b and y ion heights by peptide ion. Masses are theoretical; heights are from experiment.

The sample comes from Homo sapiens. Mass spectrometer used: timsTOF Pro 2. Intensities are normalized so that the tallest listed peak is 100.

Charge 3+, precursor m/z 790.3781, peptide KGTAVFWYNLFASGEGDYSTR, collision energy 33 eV
276.167 52 y2
363.199 28 y3
442.691 22 y8++
457.277 35 b5
477.248 53 b8++
486.207 29 y9++
521.725 36 y10++
526.262 34 y4
534.269 100 b9++
590.811 73 b10++
595.260 33 y11++
604.345 45 b6
641.289 61 y5
651.802 31 y12++
664.345 57 b11++
698.310 36 y6
708.823 39 y13++
743.380 38 b13++
790.425 66 b7
827.353 17 y7
883.394 22 y15++
884.374 43 y8
953.488 59 b8
971.406 39 y9
1042.444 38 y10
1067.531 26 b9
1180.615 9 b10
1189.512 18 y11
1302.596 9 y12
1327.683 38 b11
1398.720 18 b12
1416.639 19 y13

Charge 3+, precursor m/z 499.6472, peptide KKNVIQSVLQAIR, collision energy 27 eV
359.240 31 y3
449.279 100 b8++
487.299 78 y4
583.393 12 b5
600.383 60 y5
699.451 95 y6
786.483 48 y7
798.483 36 b7
914.542 40 y8
1027.626 12 y9

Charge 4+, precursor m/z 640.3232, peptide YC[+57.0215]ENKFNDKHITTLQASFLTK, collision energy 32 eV
248.160 42 y2
298.176 25 y5++
361.245 66 y3
453.144 44 b3
454.266 50 y8++
478.700 35 b7++
508.313 22 y4
595.345 15 y5
666.382 56 y6
668.791 100 b10++
680.385 22 y12++
695.282 48 b5
725.333 39 b11++
775.856 29 b12++
794.441 24 y7
826.380 27 b13++
842.350 10 b6
882.922 23 b14++
956.393 24 b7
1053.571 29 y18++
1071.420 24 b8

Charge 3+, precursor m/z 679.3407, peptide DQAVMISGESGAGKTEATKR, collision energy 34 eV
244.093 100 b2
315.130 84 b3
404.262 17 y3
414.198 34 b4
445.756 49 y8++
475.299 24 y4
509.786 38 y10++
545.239 64 b5
553.302 87 y11++
604.341 27 y5
617.823 40 y12++
646.334 86 y13++
658.323 30 b6
689.850 61 y14++
705.389 44 y6
746.392 100 y15++
811.912 97 y16++
833.484 38 y7
861.446 31 y17++
890.505 57 y8
896.965 86 y18++
961.543 45 y9
1018.564 75 y10
1105.596 8 y11
1291.660 49 y13
1378.692 43 y14

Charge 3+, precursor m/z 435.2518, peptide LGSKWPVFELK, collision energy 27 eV
260.197 90 y2
366.718 100 y6++
389.239 41 y3
536.308 48 y4
732.429 30 y6
918.508 21 y7

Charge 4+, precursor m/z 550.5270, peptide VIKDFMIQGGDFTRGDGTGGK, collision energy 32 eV
204.134 46 y2
341.255 17 b3
362.203 85 y4
374.191 45 y8++
419.225 61 y5
424.715 100 y9++
456.282 38 b4
498.249 91 y10++
591.273 16 y7
603.350 16 b5
612.784 80 y13++
676.813 94 y14++
734.391 49 b6
847.475 17 b7
1110.517 14 y11
1224.560 14 y13
1352.619 32 y14

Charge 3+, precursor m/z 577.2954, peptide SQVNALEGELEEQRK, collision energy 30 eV
216.098 87 b2
315.166 22 b3
431.272 67 y3
494.757 75 y8++
559.278 25 y9++
613.330 55 b6
615.820 79 y10++
651.338 26 y11++
689.358 35 y5
708.360 28 y12++
757.894 26 y13++
792.387 60 b14++
799.394 11 b8
802.442 46 y6
931.484 25 y7
988.506 100 y8
1230.632 13 y10

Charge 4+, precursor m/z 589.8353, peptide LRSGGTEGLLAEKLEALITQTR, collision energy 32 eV
276.167 39 y2
404.225 69 y3
471.267 38 b5
505.273 58 y4
572.315 10 b6
586.854 100 y10++
618.357 21 y5
701.358 9 b7
713.407 59 b14++
731.441 57 y6
758.379 10 b8
777.928 32 b15++
802.478 12 y7
813.446 43 b16++
871.463 35 b9
931.521 62 y8
984.547 50 b10
1044.605 25 y9
1055.584 10 b11
1172.700 11 y10
1184.627 59 b12